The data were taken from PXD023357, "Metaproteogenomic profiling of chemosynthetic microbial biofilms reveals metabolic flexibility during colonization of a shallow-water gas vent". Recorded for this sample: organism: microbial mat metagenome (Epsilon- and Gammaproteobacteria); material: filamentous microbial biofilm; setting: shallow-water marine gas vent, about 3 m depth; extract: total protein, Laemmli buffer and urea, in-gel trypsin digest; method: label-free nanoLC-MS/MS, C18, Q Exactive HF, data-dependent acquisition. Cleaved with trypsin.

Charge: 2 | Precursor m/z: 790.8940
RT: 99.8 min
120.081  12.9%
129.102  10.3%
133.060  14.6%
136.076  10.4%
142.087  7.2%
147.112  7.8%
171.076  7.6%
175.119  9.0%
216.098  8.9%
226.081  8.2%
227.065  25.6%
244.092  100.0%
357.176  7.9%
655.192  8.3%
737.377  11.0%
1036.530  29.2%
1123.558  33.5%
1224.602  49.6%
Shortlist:
  DQITSGEITFEAAAK | very likely
Mass error: +0.3 ppm | Matched intensity: 84% | Bond coverage: 6 of 14 | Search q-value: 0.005 | Neutral mass: 1579.773 Da | Order not fixed by the main ion series: D1-Q2, G6-I8, T9-A14
Fragment matches:
120.081  12.9% <Imm-F>
129.102  10.3% <y1-H2O>
133.060  14.6% <?>
136.076  10.4% <?>
142.087  7.2% <?>
147.112  7.8% <y1>
171.076  7.6% <?>
175.119  9.0% <?>
216.098  8.9% <a2>
226.081  8.2% <b2-H2O>
227.065  25.6% <b2-NH3>
244.092  100.0% <b2>
357.176  7.9% <b3>
655.192  8.3% <?>
737.377  11.0% <y7>
1036.530  29.2% <y10>
1123.558  33.5% <y11>
1224.602  49.6% <y12>